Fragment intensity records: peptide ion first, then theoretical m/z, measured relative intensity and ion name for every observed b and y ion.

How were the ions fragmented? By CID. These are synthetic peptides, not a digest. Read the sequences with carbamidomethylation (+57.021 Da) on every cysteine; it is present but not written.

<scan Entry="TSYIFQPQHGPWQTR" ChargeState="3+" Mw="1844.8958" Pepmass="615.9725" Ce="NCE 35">
<productMz>175.119 189.087 276.167 344.182 352.150 404.225 441.222 465.234 505.252 553.778 580.280 590.305 687.357 691.342 721.846 740.361 744.379 747.884 785.875 829.415 836.399 837.414 872.931 881.438 965.473 1009.496 1102.532 1106.549 1234.608 1381.676</productMz>
<I>4 32 7 3 82 64 31 98 16 512 64 38 41 894 4 59 43 524 14 999 16 9 77 3 5 4 9 5 1 1</I>
<annotation>"y1+" "b2+" "y2+" "y5++" "b3+" "y3+" "y7++" "b4+" "y8++" "y9++" "b10++" "y4+" "y5+" "y11++" "b12++" "b6+" "y6+" "y12++" "b13++" "y13++" "b14++" "b7+" "y14++" "y7+" "b8+" "y8+" "b9+" "y9+" "y10+" "y11+"</annotation>
</scan>

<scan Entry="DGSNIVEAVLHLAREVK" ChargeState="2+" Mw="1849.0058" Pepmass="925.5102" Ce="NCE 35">
<productMz>260.088 374.131 375.224 483.298 487.215 531.325 568.291 568.351 586.283 602.362 632.872 660.351 682.406 715.326 715.446 738.402 738.948 786.363 802.923 839.486 852.457 852.505 867.997 885.431 965.589 998.515 1064.657 1135.574 1135.695 1248.658 1264.737 1319.695 1363.806 1475.797 1476.890 1590.933 1604.839 1703.907</productMz>
<I>1 26 13 5 75 53 24 24 43 116 18 8 43 150 150 144 144 92 719 68 810 810 999 94 245 57 146 306 306 107 186 73 169 38 34 6 49 23</I>
<annotation>"b3+" "b4+" "y3+" "y8++" "b5+" "y4+" "b11++" "y10++" "b6+" "y5+" "y11++" "b13++" "y12++" "b7+" "y6+" "b14++" "y13++" "b8+" "b15++" "y15++" "b16++" "y7+" "y16++" "b9+" "y8+" "b10+" "y9+" "b11+" "y10+" "b12+" "y11+" "b13+" "y12+" "b14+" "y13+" "y14+" "b15+" "b16+"</annotation>
</scan>

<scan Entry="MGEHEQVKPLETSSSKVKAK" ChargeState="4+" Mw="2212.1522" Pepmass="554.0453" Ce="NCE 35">
<productMz>189.069 218.150 223.160 228.089 249.829 278.840 287.208 292.610 318.112 330.724 346.168 346.245 374.240 383.862 393.231 406.174 425.582 445.313 455.171 460.559 468.280 468.280 470.221 489.570 501.303 532.801 543.989 547.591 573.408 575.290 584.213 587.004 589.343 590.289 623.312 632.690 637.869 639.811 660.440 666.010 675.704 689.690 690.335 694.711 701.917 712.272 733.851 747.472 751.451 777.367 811.340 815.480 820.883 834.504 880.002 884.930 934.465 935.552 939.435 948.531 998.512 1036.488 1041.563 1064.595 1149.572 1177.679 1274.731 1278.615 1379.662</productMz>
<I>27 27 6 33 4 7 14 1 37 15 16 16 21 11 7 15 161 80 65 17 149 149 129 18 43 123 19 15 42 53 68 67 26 51 28 356 740 151 54 174 116 278 135 999 51 82 27 57 39 41 407 32 38 29 14 29 30 270 69 7 1 1 1 16 5 3 3 1 1</I>
<annotation>"b2+" "y2+" "y4++" "b4++" "y7+++" "y8+++" "y5++" "b5++" "b3+" "y6++" "b9+++" "y3+" "y7++" "b10+++" "y11+++" "b7++" "y12+++" "y4+" "b4+" "b12+++" "y9++" "y13+++" "b8++" "b13+++" "y14+++" "y10++" "y15+++" "b15+++" "y5+" "b10++" "b5+" "y16+++" "y11++" "b16+++" "b17+++" "y17+++" "y12++" "b11++" "y6+" "b18+++" "y18+++" "b19+++" "b12++" "y19+++" "y13++" "b6+" "b13++" "y7+" "y14++" "b14++" "b7+" "y15++" "b15++" "y8+" "y16++" "b16++" "b17++" "y9+" "b8+" "y17++" "b18++" "b9+" "y19++" "y10+" "b10+" "y11+" "y12+" "b11+" "b12+"</annotation>
</scan>

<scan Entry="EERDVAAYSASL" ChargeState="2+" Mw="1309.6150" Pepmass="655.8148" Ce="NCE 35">
<productMz>219.134 259.092 290.171 377.203 386.185 415.194 467.717 511.233 530.221 540.266 546.751 590.267 591.293 611.304 629.289 682.341 700.326 771.363 781.409 896.436 934.427 1021.458 1092.496 1179.528 1181.580</productMz>
<I>266 3 67 285 7 25 38 132 26 540 298 999 55 214 183 130 187 515 19 8 831 180 507 15 2</I>
<annotation>"y2+" "b2+" "y3+" "y4+" "b7++" "b3+" "b8++" "b9++" "b4+" "y5+" "b10++" "b11++" "y11++" "y6+" "b5+" "y7+" "b6+" "b7+" "y8+" "y9+" "b8+" "b9+" "b10+" "b11+" "y11+"</annotation>
</scan>

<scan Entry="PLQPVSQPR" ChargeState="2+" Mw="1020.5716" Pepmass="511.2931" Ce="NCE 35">
<productMz>175.119 211.144 244.135 272.172 293.669 339.203 342.195 400.230 406.225 436.255 462.767 487.262 535.324 586.331 622.356 683.383 750.414 811.442 847.467 924.526</productMz>
<I>6 92 1 80 16 515 9 27 59 9 10 82 23 16 13 999 23 167 3 13</I>
<annotation>"y1+" "b2+" "y4++" "y2+" "y5++" "b3+" "y6++" "y3+" "y7++" "b4+" "y8++" "y4+" "b5+" "y5+" "b6+" "y6+" "b7+" "y7+" "b8+" "y8+"</annotation>
</scan>

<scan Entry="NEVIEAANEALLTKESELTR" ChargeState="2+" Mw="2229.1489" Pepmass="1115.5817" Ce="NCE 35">
<productMz>343.161 389.251 456.245 518.293 585.288 595.343 605.325 656.325 727.362 734.368 748.901 752.404 787.923 813.423 823.441 841.405 856.939 862.463 887.963 921.460 944.505 963.511 970.448 978.002 994.039 1028.526 1041.485 1058.560 1076.595 1154.569 1189.679 1260.716 1267.653 1368.701 1389.758 1496.796 1503.801 1574.838 1625.838 1645.875 1712.870 1774.918 1888.002 1954.997 1987.071</productMz>
<I>114 95 71 44 92 19 314 151 114 295 33 43 95 19 222 96 27 577 124 32 382 999 362 45 134 11 166 100 869 80 517 684 63 59 349 36 631 428 189 361 26 219 179 35 7</I>
<annotation>"b3+" "y3+" "b4+" "y4+" "b5+" "y10++" "y5+" "b6+" "b7+" "y6+" "b14++" "y13++" "y14++" "b15++" "y15++" "b8+" "b16++" "y7+" "y16++" "b17++" "y17++" "y8+" "b9+" "b18++" "y18++" "b19++" "b10+" "y19++" "y9+" "b11+" "y10+" "y11+" "b12+" "b13+" "y12+" "b14+" "y13+" "y14+" "b15+" "y15+" "b16+" "y16+" "y17+" "b18+" "y18+"</annotation>
</scan>